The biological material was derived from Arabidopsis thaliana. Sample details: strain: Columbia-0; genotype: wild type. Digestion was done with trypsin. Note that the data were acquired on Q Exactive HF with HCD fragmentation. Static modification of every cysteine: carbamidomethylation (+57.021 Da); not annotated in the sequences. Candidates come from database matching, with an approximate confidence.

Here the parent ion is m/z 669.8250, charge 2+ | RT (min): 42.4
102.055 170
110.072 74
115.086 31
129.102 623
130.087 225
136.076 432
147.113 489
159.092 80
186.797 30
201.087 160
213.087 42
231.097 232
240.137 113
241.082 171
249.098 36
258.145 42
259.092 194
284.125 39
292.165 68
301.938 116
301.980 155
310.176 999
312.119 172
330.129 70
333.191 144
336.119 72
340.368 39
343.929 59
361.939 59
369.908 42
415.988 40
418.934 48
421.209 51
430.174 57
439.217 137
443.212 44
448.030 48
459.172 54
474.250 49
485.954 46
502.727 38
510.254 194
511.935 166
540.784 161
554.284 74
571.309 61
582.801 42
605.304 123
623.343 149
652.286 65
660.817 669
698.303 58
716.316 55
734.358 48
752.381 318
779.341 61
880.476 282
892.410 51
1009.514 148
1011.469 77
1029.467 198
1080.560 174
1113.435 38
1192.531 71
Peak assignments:
147.113	y1
310.176	y2
439.217	y3
510.254	y4
623.343	y5
752.381	y6
880.476	y7
1009.514	y8
1080.560	y9
540.784	y9++
605.304	y10++
259.092	b2
330.129	b3
459.172	b4
716.316	b6
1029.467	b9
1192.531	b10
129.102	y1-H2O
130.087	y1-NH3
292.165	y2-H2O
421.209	y3-H2O
241.082	b2-H2O
312.119	b3-H2O
698.303	b6-H2O
1011.469	b9-H2O
102.055	a1
231.097	a2
660.817	parent-H2O++
201.087	int. EA
258.145	int. EK
443.212	int. EIAE
136.076	imm(Y)
Best match: EEAEKEIAEYK, 99%
Mods: none; Chemical formula: C58H91N13O23; Calculated monoisotopic mass: 1337.6351 Da; Precursor mass error: +0.3 ppm; Matched intensity: 77%; Cleavages seen: 10 of 10; Order not shown by the fragments: none